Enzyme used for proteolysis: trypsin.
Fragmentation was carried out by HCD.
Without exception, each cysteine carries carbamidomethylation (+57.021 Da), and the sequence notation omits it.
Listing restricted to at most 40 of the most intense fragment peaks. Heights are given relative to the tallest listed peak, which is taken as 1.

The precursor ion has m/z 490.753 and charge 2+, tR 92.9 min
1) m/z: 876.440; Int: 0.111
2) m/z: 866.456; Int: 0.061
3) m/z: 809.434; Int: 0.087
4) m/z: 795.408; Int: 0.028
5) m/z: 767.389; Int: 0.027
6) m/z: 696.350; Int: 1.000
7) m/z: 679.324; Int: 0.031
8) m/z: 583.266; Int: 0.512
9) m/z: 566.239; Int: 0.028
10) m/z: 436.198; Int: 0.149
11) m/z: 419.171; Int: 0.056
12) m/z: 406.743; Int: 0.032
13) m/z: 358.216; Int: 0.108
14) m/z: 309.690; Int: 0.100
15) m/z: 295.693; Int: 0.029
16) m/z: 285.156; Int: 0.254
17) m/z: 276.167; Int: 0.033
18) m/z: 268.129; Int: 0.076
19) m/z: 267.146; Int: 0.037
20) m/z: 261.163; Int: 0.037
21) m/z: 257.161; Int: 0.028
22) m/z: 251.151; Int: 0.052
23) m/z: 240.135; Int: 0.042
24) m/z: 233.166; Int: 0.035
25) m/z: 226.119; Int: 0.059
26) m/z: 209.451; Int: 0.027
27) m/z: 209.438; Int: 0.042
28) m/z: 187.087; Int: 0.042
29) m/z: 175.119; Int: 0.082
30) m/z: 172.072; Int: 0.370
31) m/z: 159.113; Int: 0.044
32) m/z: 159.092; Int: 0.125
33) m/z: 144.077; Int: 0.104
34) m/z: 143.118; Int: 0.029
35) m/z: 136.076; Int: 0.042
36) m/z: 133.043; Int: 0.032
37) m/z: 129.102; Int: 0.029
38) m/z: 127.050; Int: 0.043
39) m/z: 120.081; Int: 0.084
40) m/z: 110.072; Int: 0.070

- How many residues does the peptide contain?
  Residue count: 8.

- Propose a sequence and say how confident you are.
  NGILFCTR
P(correct): 99%

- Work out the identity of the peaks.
  120.081 imm(F), 133.043 imm(C(cam)), 144.077 a2, 172.072 b2, 175.119 y1, 257.161 a3, 267.146 b3-H2O, 268.129 b3-NH3, 276.167 y2, 285.156 b3, 419.171 y3-NH3, 436.198 y3, 566.239 y4-NH3, 583.266 y4, 679.324 y5-NH3, 696.350 y5, 809.434 y6, 866.456 y7

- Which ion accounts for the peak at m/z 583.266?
  The peak at m/z 583.266 is the ion y4, which here means the last 4 residues (FCTR), charge 1+.

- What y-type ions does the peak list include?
  y1, y2, y3, y4, y5, y6 and y7.

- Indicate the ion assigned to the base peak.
  m/z 696.350 = y5; the last 5 residues (LFCTR), charge 1+.

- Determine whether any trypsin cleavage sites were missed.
  Count: 0.